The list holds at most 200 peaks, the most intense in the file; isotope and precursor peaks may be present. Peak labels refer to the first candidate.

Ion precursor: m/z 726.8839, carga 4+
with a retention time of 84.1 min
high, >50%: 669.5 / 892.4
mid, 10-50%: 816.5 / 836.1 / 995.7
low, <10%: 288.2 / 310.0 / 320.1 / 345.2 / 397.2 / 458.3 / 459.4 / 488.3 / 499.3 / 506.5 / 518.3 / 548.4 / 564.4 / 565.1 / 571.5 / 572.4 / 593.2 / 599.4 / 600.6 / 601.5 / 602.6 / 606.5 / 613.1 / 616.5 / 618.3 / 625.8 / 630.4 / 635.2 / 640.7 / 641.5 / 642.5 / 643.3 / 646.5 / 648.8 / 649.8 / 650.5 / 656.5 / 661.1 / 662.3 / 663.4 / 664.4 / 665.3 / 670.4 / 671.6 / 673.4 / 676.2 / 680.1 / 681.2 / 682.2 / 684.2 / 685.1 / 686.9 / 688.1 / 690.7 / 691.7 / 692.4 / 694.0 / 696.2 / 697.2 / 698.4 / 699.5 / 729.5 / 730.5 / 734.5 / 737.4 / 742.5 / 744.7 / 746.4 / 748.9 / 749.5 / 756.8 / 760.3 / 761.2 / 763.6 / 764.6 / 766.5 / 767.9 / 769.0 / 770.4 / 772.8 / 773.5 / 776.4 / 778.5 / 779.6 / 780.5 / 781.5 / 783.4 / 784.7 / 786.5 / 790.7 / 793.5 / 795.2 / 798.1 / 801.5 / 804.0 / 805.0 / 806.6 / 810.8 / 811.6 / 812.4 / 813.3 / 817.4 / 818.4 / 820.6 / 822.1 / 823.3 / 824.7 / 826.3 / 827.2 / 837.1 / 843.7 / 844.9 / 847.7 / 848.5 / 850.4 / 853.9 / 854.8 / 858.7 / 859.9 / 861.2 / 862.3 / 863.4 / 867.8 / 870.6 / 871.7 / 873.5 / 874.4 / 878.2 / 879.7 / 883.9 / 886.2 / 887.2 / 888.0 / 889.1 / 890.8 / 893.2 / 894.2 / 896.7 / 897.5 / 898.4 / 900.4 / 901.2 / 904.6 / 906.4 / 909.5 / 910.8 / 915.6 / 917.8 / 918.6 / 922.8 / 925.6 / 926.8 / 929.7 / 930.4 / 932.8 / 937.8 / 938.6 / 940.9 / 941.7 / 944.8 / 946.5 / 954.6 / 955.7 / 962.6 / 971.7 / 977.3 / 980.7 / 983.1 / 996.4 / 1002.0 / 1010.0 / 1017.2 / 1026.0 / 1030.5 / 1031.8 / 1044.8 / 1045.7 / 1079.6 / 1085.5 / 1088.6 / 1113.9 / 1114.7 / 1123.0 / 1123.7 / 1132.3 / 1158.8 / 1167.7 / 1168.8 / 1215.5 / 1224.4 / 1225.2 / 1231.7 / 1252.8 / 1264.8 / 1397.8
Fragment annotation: y3 345.2 | y4 458.3 | y5 571.5 | y6 642.5 | y7 729.5 | y8 816.5 | y9 915.6 | b14++ 699.5 | b15++ 779.6 | b16++ 836.1 | b17++ 909.5 | b19++ 995.7 | b21++ 1088.6 | b23++ 1167.7 | b8-H2O 801.5 | y4 iso1 459.4 | y5 iso1 572.4 | y7 iso1 730.5 | y8 iso1 817.4
Ranked matches: {"SEAAM(+15.99)TVLSGHVVVC(+57.02)IFGDVSSALIGLR": "99%"}
PTMs: oxidation on M5 and carbamidomethylation on C15 | Error: +6.2 ppm | Intensity explained: 18% | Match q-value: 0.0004 | Precursor neutral mass: 2903.506 Da

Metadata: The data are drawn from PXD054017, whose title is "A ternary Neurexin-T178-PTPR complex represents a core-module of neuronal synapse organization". The study covers Mus musculus and Rattus norvegicus. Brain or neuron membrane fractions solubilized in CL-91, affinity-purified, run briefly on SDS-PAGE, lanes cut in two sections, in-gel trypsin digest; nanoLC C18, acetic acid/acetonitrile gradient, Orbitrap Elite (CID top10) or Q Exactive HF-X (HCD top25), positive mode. Recorded for this sample: material: brain membrane fraction; treatment: affinity purification with anti-NRX1-3; method: Orbitrap Elite, CID top10. The protease used was trypsin. Tandem mass spectra were obtained by CID. Fragment m/z values are accurate only to about 0.5.